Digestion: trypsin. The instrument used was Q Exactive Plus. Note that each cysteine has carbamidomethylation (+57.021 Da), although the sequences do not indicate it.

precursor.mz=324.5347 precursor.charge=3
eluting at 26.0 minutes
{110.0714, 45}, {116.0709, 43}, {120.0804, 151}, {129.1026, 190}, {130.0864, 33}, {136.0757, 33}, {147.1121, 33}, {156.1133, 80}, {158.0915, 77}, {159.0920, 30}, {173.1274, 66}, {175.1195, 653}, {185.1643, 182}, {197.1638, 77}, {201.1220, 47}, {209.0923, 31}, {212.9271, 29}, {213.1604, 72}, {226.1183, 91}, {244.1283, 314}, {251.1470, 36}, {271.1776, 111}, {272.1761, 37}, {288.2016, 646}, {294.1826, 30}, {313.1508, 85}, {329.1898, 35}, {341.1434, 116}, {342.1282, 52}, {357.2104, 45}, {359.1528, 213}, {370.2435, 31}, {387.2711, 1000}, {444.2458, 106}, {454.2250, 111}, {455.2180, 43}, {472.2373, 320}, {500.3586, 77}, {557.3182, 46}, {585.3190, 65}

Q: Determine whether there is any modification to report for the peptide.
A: Modifications to report: none.

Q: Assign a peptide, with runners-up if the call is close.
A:
1. KDDLLVIR | 0.99

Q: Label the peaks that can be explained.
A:
m/z 158.0915: y1-17
m/z 175.1195: y1
m/z 185.1643: internal LV-28
m/z 213.1604: internal LV
m/z 226.1183: b2-18
m/z 244.1283: b2
m/z 271.1776: y2-17
m/z 288.2016: y2
m/z 341.1434: b3-18
m/z 342.1282: b3-17
m/z 359.1528: b3
m/z 370.2435: y3-17
m/z 387.2711: y3
m/z 444.2458: a4
m/z 454.2250: b4-18
m/z 455.2180: b4-17
m/z 472.2373: b4
m/z 500.3586: y4
m/z 585.3190: b5

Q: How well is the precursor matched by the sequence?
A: The expected m/z is 324.5343, making the error +1.2 ppm.